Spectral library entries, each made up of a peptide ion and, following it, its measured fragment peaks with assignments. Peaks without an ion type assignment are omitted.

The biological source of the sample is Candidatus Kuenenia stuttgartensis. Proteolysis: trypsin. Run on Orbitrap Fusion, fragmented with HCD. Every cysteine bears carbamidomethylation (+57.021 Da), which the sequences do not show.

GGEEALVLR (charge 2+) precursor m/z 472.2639
157.134 (rel. 0.06) [int AL-CO] 159.077 (rel. 0.08) [int GE-CO] 175.120 (rel. 0.29) [y1] 185.130 (rel. 0.05) [int AL] 185.166 (rel. 0.05) [int LV-CO]
187.072 (rel. 0.15) [int GE] 201.088 (rel. 0.04) [int EA] 213.161 (rel. 0.05) [int LV] 216.099 (rel. 0.04) [a3] 231.099 (rel. 0.03) [int EE-CO]
241.083 (rel. 0.14) [int EE-H2O] 244.094 (rel. 0.21) [b3] 259.094 (rel. 0.12) [int EE] 271.178 (rel. 0.11) [y2-NH3] 284.198 (rel. 0.04) [int ALV]
288.205 (rel. 0.33) [y2] 312.121 (rel. 0.07) [int EEA-H2O] 314.173 (rel. 0.03) [int EAL] 316.116 (rel. 0.04) [int GEE] 330.131 (rel. 0.04) [int EEA]
355.128 (rel. 0.04) [b4-H2O] 370.247 (rel. 0.04) [y3-NH3] 373.138 (rel. 0.05) [b4] 387.274 (rel. 0.53) [y3] 444.175 (rel. 0.04) [b5]
500.358 (rel. 0.70) [y4] 571.396 (rel. 1.00) [y5] 682.428 (rel. 0.16) [y6-H2O] 700.439 (rel. 0.75) [y6] 811.472 (rel. 0.05) [y7-H2O]
829.482 (rel. 0.08) [y7]
Estimated probability: 99%

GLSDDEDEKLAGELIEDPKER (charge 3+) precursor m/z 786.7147
143.119 (rel. 0.60) [a2] 171.114 (rel. 0.20) [b2] 175.120 (rel. 0.09) [y1] 245.078 (rel. 0.05) [int DE] 258.146 (rel. 0.07) [b3]
265.160 (rel. 0.20) [y4++] 318.095 (rel. 0.06) [int SDD] 443.738 (rel. 0.10) [y7++] 500.279 (rel. 0.09) [y8++] 529.312 (rel. 1.00) [y4]
593.311 (rel. 0.05) [y10++] 644.340 (rel. 0.19) [y5] 730.016 (rel. 0.14) [y19+++] 749.421 (rel. 0.09) [y13++] 773.383 (rel. 0.53) [y6]
780.715 (rel. 0.05) [parent-H2O+++] 813.943 (rel. 0.08) [y14++] 871.456 (rel. 0.07) [y15++] 886.468 (rel. 0.35) [y7] 935.978 (rel. 0.09) [y16++]
993.491 (rel. 0.09) [y17++] 999.552 (rel. 0.14) [y8] 1051.005 (rel. 0.12) [y18++] 1085.517 (rel. 0.04) [y19-H2O++] 1094.521 (rel. 0.35) [y19++]
1173.535 (rel. 0.05) [b11] 1185.617 (rel. 0.19) [y10] 1256.654 (rel. 0.14) [y11] 1359.599 (rel. 0.10) [b13] 1369.738 (rel. 0.09) [y12]
1472.684 (rel. 0.05) [b14]
Estimated probability: 99%

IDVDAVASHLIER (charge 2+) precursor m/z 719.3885
175.120 (rel. 0.10) [y1] 187.109 (rel. 0.04) [int DV-CO] 201.124 (rel. 0.09) [a2] 215.104 (rel. 0.05) [int DV] 229.119 (rel. 0.24) [b2]
242.151 (rel. 0.07) [int AVA] 286.141 (rel. 0.13) [int VDA] 304.163 (rel. 0.05) [y2] 328.189 (rel. 0.05) [b3] 330.131 (rel. 0.09) [int DVD]
401.169 (rel. 0.20) [int DVDA] 413.235 (rel. 0.05) [y7++] 417.248 (rel. 0.08) [y3] 443.216 (rel. 0.10) [b4] 462.769 (rel. 0.04) [y8++]
486.258 (rel. 0.05) [a5] 498.288 (rel. 0.12) [y9++] 514.253 (rel. 0.13) [b5] 530.332 (rel. 0.10) [y4] 555.802 (rel. 0.12) [y10++]
605.336 (rel. 0.22) [y11++] 662.850 (rel. 0.15) [y12++] 667.392 (rel. 0.15) [y5] 710.387 (rel. 0.04) [parent-H2O++] 754.424 (rel. 0.40) [y6]
825.462 (rel. 1.00) [y7] 924.531 (rel. 0.46) [y8] 995.568 (rel. 0.31) [y9] 1110.596 (rel. 0.44) [y10] 1209.664 (rel. 0.12) [y11]
1324.693 (rel. 0.08) [y12]
Estimated probability: 99%

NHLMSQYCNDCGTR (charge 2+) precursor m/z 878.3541
224.115 (rel. 0.06) [a2] 235.084 (rel. 0.33) [b2-NH3] 252.110 (rel. 1.00) [b2] 347.184 (rel. 0.08) [b3-H2O] 348.168 (rel. 0.16) [b3-NH3]
365.195 (rel. 0.66) [b3] 479.210 (rel. 0.06) [b4-NH3] 493.221 (rel. 0.32) [y4] 496.235 (rel. 0.12) [b4] 722.292 (rel. 0.07) [y6]
821.335 (rel. 0.13) [y13++] 869.844 (rel. 0.17) [parent-NH3++] 882.323 (rel. 0.15) [y7] 1045.387 (rel. 0.29) [y8] 1173.449 (rel. 0.15) [y9]
1260.478 (rel. 0.62) [y10] 1391.519 (rel. 0.66) [y11] 1504.603 (rel. 0.46) [y12]
Estimated probability: 99%